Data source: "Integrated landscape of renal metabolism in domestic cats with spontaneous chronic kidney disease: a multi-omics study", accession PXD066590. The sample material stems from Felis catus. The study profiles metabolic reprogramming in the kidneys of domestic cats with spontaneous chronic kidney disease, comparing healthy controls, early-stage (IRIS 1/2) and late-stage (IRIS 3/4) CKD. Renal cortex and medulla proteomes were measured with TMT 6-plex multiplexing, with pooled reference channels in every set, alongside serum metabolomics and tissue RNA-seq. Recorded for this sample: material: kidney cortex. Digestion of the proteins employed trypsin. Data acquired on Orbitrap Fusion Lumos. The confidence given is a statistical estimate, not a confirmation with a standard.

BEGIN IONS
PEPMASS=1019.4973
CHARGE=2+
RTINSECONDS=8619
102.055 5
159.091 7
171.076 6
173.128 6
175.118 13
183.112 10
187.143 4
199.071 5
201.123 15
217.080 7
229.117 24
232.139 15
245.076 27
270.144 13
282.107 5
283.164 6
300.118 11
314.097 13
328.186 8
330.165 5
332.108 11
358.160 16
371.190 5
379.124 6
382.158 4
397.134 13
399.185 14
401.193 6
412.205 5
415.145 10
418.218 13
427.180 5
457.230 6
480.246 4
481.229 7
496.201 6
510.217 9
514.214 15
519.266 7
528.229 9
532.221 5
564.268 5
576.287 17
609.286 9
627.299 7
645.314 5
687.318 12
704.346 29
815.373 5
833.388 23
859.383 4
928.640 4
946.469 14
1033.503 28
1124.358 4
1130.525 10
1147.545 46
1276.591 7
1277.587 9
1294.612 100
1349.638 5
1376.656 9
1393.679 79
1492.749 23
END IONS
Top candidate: LDESTVVFNSLEQGTWGR (0.99)
Mods: none
Formula: C89H136N24O31
Matched intensity: 75%
Backbone bonds with an ion: 15 of 17
Protein: Galectin (A0ABI8AAP9)
Measured neutral mass: 2036.980 Da
Assigned peaks:
y11+ 1294.612
y12+ 1393.679
y10+ 1147.545
y6+ 704.346
y9+ 1033.503
internal DE 245.076
b2+ 229.117
y13+ 1492.749
y7+ 833.388
y5+ 576.287
b3+ 358.160
y2+ 232.139
a2+ 201.123
y8+ 946.469
y1+ 175.118
internal DES-H2O 314.097
y3+ 418.218
y6-NH3+ 687.318
internal DES 332.108
y10-NH3+ 1130.525
b5-H2O+ 528.229
y12-NH3+ 1376.656
y11-NH3+ 1277.587
b6-H2O+ 627.299
y11-H2O+ 1276.591
internal ES 217.080
y4+ 519.266
immonium W 159.091
y3-NH3+ 401.193
immonium E 102.055
y7-H2O+ 815.373
b4-H2O+ 427.180
internal LEQ 371.190
a3+ 330.165
internal ES-H2O 199.071